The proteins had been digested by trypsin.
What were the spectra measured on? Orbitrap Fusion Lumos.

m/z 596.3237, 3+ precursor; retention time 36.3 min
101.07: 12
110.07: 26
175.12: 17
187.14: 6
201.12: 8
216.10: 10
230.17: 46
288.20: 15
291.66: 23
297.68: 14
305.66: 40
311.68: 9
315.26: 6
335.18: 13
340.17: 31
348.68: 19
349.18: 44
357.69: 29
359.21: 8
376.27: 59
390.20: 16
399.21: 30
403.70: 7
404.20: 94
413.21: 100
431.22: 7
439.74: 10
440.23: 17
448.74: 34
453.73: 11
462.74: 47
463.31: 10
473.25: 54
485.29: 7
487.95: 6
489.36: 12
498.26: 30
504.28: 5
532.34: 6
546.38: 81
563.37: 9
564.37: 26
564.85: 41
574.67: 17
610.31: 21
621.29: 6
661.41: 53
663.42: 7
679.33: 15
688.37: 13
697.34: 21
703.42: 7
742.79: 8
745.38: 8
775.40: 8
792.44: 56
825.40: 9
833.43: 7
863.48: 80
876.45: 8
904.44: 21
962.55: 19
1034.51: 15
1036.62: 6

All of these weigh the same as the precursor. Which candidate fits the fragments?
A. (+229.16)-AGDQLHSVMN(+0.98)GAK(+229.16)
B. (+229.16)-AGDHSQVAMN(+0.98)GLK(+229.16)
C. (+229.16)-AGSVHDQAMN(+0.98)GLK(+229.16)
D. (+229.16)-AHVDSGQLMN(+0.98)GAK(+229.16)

Answer: B

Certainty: 99%
Interpreted peaks: 413.21 b6^2 | 404.20 b6-H2O^2 | 546.38 y3 | 863.48 y6 | 376.27 y1 | 792.44 y5 | 473.25 b3 | 661.41 y4 | 462.74 b7^2 | 230.17 intact tag | 349.18 b5^2 | 305.66 b4^2 | 340.17 b5-H2O^2 | 498.26 b8^2 | 110.07 immonium H | 697.34 b5 | 610.31 b4 | 962.55 y7 | 679.33 b5-H2O | 101.07 immonium Q | 489.36 y2 | 453.73 b7-H2O^2 | 216.10 internal SQ | 825.40 b6 | 621.29 b10^2